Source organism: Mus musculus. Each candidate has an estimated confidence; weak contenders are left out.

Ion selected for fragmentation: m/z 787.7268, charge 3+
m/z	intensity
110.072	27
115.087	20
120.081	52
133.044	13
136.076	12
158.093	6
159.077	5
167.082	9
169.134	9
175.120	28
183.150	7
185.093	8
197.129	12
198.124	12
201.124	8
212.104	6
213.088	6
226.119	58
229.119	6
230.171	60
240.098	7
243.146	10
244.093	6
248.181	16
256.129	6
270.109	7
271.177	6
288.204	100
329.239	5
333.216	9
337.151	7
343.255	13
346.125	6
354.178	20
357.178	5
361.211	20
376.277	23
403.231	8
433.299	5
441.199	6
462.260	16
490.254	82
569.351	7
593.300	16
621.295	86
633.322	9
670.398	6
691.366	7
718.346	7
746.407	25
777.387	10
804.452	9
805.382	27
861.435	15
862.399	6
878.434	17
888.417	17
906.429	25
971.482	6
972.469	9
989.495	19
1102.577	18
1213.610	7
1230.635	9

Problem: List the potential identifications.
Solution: [TMT6plex]-MEMPSTPQQLQN[Deamidated]LTEDIR
P(correct): 0.98

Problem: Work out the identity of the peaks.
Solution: [(288.204, "y_2"), (621.295, "b_3"), (490.254, "b_2"), (230.171, "whole tag"), (226.119, "int PQ"), (175.120, "y_1"), (805.382, "b_5"), (746.407, "y_6"), (906.429, "b_6"), (354.178, "int PQQ"), (361.211, "b_1"), (989.495, "y_8"), (1102.577, "y_9"), (888.417, "b_6-H2O"), (878.434, "a_6"), (462.260, "a_2"), (593.300, "a_3"), (861.435, "y_7"), (198.124, "int PQ-CO"), (777.387, "a_5"), (633.322, "y_5"), (333.216, "a_1"), (972.469, "y_8-NH3"), (1230.635, "y_10"), (167.082, "int PS-H2O"), (185.093, "int PS"), (403.231, "y_3"), (201.124, "int N[Deamidated]L-CO"), (1213.610, "y_10-NH3"), (718.346, "b_4"), (346.125, "int TED"), (971.482, "y_8-H2O"), (244.093, "int QN[Deamidated]"), (271.177, "y_2-NH3"), (229.119, "int N[Deamidated]L"), (158.093, "y_1-NH3"), (357.178, "int LQN[Deamidated]")]

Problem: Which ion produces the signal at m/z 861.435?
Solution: m/z 861.435 corresponds to y_7, i.e. the last 7 residues (NLTEDIR), charge 1+.